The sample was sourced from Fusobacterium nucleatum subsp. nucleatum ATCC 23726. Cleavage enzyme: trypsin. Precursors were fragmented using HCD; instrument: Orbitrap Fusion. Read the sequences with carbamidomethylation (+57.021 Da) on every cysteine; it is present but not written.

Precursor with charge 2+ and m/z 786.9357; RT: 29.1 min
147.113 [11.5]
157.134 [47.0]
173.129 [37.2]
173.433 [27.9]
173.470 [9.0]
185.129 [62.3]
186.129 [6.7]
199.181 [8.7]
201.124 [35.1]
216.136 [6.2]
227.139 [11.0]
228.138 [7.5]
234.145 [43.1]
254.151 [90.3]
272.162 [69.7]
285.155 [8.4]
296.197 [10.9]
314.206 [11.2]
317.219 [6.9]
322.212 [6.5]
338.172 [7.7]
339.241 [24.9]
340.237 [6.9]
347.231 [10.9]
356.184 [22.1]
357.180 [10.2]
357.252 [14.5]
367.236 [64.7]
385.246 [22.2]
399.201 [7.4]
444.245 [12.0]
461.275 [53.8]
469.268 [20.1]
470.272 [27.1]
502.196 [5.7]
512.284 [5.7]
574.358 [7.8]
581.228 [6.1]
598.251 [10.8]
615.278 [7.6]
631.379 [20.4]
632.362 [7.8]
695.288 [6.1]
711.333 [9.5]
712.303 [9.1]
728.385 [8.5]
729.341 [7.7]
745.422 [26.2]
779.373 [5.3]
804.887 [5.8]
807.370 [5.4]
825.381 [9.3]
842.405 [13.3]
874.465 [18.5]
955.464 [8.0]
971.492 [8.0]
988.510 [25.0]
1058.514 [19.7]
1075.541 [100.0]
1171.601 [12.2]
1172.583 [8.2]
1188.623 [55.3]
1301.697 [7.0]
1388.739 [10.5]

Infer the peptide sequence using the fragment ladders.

With m/z 786.9357 and charge 2+, the precursor has a neutral mass of 1571.857 Da.

Beginning at water plus a proton (19.018), read the y ions from the C-terminus:
y1 147.113: +128.095 = K
y2 234.145: +87.032 = S
y3 347.231: +113.086 = L/I
y4 461.275: +114.044 = N
y5 574.358: +113.083 = L/I
y6 631.379: +57.021 = G
y7 745.422: +114.043 = N
y8 874.465: +129.043 = E
y9 988.510: +114.045 = N
y10 1075.541: +87.031 = S
y11 1188.623: +113.082 = L/I
y12 1301.697: +113.074 = L/I
y13 1388.739: +87.042 = S
Remaining mass between the last y ion and MH+: 184.13 = tentatively A + L/I, order unknown

We read the b series from the N-terminus, starting from a proton (1.007):
b2 185.129: +184.122 = tentatively A + L/I, order unknown
b3 272.162: +87.033 = S
b4 385.246: +113.084 = L/I

The steps fix <184.122>SLLSNENGLNLSK, where a mass stands for residues that they leave open. Any L could be I.

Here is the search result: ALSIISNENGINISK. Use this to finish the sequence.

184.122: AL, 184.121 by calculation
Peptide mass: 1571.852 Da (calculated).

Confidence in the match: very high, 99%
Fragment matches:
y10 1075.54
b3-18 254.15
b3 272.16
b4-18 367.24
b2 185.13
y11 1188.62
y4 461.28
a2 157.13
y2 234.15
int(LS-28) 173.13
int(LS) 201.12
y7 745.42
y9 988.51
b4 385.25
y6 631.38
y10-17 1058.51
y8 874.47
a4 357.25
y11-17 1171.60
y4-17 444.25
y1 147.11
int(LSI) 314.21
y3 347.23
int(LSI-18) 296.20
y13 1388.74
int(NGI) 285.16
y9-17 971.49
y5 574.36
int(NGIN) 399.20
y12 1301.70
y2-18 216.14